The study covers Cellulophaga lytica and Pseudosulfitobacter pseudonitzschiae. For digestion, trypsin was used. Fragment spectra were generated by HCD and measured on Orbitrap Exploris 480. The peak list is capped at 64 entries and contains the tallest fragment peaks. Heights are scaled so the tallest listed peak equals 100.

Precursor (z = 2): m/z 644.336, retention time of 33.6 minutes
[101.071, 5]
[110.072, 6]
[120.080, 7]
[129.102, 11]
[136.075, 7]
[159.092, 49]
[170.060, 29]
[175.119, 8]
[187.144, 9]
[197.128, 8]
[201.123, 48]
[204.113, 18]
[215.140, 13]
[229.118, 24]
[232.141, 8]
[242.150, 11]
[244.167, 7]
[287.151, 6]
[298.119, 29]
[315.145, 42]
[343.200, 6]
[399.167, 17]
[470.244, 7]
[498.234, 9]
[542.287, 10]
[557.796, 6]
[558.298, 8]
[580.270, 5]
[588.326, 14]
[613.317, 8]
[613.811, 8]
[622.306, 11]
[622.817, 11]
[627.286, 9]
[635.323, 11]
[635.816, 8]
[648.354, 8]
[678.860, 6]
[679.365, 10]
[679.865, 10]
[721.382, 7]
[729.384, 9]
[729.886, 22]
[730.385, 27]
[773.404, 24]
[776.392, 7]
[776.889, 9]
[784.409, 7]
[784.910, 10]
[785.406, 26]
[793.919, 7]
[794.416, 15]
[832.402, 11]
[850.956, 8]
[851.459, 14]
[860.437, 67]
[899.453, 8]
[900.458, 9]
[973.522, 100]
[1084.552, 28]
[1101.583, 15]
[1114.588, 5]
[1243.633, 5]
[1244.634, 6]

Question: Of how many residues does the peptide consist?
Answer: The peptide is 11 residues long.

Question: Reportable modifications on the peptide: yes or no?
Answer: None to report.

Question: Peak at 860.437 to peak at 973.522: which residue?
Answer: They sit 113.085 apart, and that matches leucine or isoleucine (L/I) (residue mass 113.084).

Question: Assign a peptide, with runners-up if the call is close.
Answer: WQISGQGWIGR
Conf.: 99%

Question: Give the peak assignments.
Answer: [(175.119, "y1 +R"), (232.141, "y2 +G"), (588.326, "y5 +GWI"), (773.404, "y7 +GQ"), (860.437, "y8 +S"), (973.522, "y9 +I"), (1101.583, "y10 +Q"), (315.145, "b2 +WQ"), (1084.552, "y10-NH3"), (542.287, "y10-H2O 2+"), (298.119, "b2-NH3"), (498.234, "b4-NH3"), (287.151, "a2"), (635.323, "precursor-H2O 2+"), (635.816, "precursor-NH3 2+"), (201.123, "IS internal"), (242.150, "QI internal"), (101.071, "imm(Q)"), (159.092, "imm(W)")]